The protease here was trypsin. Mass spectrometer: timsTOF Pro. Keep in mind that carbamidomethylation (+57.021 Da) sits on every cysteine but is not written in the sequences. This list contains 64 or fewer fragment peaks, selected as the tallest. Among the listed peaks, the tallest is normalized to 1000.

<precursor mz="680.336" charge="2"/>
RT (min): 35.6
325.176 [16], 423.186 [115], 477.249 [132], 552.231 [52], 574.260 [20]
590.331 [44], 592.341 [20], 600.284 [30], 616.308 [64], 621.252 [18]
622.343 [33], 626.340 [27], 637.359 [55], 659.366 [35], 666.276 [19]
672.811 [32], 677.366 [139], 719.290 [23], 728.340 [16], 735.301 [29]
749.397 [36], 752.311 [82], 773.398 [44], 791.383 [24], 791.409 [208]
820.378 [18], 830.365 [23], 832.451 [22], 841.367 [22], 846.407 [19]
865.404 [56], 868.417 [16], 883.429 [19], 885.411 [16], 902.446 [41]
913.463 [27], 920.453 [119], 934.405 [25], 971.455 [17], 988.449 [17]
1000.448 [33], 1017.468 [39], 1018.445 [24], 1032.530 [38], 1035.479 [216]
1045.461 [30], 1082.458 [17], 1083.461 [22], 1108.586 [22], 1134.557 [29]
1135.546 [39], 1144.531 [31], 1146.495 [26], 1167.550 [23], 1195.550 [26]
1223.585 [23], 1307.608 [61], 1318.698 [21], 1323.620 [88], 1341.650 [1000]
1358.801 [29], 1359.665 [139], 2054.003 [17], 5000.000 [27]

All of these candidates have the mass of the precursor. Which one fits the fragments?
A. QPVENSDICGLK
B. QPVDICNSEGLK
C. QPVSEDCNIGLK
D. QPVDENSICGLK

Chosen: D (QPVDENSICGLK). The b and y ions that match come to 6 for A, 4 for B, 3 for C and 9 for D.

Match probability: 99%
Peak identities: y9 at 1035.48; y7 at 791.41; y6 at 677.37; precursor at 1359.67; y4 at 477.25; y8 at 920.45; b4-NH3 at 423.19; b7-H2O at 752.31; y11++ at 616.31; b8-H2O at 865.40; b5-NH3 at 552.23; y7-H2O at 773.40; y5 at 590.33; y8-H2O at 902.45; y9-H2O at 1017.47; y6-H2O at 659.37; y10 at 1134.56; b11-H2O at 1195.55; y9-NH3 at 1018.45; b10-NH3 at 1083.46; b6-NH3 at 666.28; b8 at 883.43; b10-H2O at 1082.46